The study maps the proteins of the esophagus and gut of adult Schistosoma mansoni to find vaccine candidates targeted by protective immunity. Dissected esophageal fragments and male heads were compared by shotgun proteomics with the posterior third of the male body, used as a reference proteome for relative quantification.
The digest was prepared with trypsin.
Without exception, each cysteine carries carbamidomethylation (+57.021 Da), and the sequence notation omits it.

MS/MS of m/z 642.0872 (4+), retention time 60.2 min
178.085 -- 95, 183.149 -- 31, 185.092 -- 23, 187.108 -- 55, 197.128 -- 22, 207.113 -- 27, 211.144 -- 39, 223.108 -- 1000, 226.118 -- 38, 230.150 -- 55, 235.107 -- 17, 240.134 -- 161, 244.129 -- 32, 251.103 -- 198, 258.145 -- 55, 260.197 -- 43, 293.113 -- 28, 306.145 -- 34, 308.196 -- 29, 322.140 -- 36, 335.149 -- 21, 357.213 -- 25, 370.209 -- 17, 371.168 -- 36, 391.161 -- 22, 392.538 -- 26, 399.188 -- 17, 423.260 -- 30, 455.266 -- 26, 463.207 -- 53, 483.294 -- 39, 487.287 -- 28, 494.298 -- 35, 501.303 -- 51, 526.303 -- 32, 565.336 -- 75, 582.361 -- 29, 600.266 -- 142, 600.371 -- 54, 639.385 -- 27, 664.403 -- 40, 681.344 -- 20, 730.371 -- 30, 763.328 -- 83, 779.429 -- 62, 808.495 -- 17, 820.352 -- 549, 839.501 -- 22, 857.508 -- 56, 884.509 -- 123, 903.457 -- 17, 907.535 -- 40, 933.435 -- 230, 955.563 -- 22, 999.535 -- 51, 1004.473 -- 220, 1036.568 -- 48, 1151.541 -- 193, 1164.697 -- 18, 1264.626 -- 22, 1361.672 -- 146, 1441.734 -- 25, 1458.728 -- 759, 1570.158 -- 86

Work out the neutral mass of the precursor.
It comes to 2564.320 Da, via (m/z − 1.00728) × 4.

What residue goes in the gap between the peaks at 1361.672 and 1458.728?
Difference 97.056, in line with proline (P) (residue mass 97.053).

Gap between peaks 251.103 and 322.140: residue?
gap=71.037; residue=alanine (A); residue mass=71.037

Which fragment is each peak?
a2 223.108
y12 1458.728
y6 820.352
y7 933.435
y8 1004.473
b2 251.103
y9 1151.541
internal ASV-H2O 240.134
y11 1361.672
y4 600.266
y5 763.328
internal SV 187.108
internal ASV 258.145
internal TK 230.150
y3 463.207
internal LP 211.144
b3 322.140
internal PPLFA 526.303
internal LP-CO 183.149
internal LPP 308.196
internal YA-CO 207.113
internal PPLFAI 639.385
internal PPLF 455.266
internal ASVV 357.213
b4-H2O 391.161
y10 1264.626
y2 335.149
y11++ 681.344
internal YA 235.107

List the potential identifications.
SYASVVGTTKLPPLFAIGYHQCR
Estimated confidence: secure

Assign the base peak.
m/z 223.108 represents a2, namely the first 2 residues (SY), charge 1+, minus CO.

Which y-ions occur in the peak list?
y2, y3, y4, y5, y6, y7, y8, y9, y10, y11 and y12.